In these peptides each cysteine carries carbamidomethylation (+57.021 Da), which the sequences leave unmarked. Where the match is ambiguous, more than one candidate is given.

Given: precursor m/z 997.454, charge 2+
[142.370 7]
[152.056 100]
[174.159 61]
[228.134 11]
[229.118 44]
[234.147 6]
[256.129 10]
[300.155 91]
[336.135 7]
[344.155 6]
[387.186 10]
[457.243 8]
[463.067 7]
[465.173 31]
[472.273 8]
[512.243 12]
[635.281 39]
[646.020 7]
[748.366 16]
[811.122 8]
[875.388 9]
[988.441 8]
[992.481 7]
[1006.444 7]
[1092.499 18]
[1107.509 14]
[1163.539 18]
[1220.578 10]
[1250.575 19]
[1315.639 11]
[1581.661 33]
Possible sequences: unknown

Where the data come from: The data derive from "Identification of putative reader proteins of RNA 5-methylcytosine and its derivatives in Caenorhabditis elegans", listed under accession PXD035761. The sample material stems from Caenorhabditis elegans. Sample details: material: whole worm lysate, RNA bait pulldown; time: gravid adult; medium: NGM plates with E. coli HB101. Proteolysis: trypsin. Acquisition instrument: Q Exactive. Fragments with a clear isotope pattern were recalculated as singly charged ions.